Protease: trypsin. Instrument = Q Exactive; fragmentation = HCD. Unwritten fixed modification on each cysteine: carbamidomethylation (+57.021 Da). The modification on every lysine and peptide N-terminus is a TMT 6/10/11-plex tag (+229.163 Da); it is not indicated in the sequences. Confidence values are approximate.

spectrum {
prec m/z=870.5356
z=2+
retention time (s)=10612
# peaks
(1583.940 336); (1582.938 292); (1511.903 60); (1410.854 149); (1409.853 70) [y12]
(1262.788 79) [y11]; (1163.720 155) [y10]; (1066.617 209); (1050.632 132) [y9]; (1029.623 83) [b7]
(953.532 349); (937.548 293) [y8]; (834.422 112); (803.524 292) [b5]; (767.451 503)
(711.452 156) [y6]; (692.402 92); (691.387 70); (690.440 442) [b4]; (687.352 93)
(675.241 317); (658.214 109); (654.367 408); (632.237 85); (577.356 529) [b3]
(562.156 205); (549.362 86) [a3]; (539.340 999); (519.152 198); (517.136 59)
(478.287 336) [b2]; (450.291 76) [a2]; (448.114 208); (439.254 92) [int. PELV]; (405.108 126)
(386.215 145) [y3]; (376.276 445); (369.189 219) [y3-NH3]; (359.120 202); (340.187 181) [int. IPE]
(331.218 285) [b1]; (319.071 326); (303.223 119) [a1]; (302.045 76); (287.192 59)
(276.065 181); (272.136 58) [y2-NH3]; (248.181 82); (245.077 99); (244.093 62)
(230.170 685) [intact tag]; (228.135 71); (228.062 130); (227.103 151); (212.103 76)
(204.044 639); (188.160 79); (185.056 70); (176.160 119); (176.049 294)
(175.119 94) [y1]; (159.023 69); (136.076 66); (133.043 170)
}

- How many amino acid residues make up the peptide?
  13 amino acid residues.

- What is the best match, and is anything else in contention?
  TFVIIPELVLPNR, 0.99

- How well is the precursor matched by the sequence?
  Error in ppm: +1.0 (calculated m/z 870.5347).

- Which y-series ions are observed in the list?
  y1, y3, y6, y8, y9, y10, y11 and y12.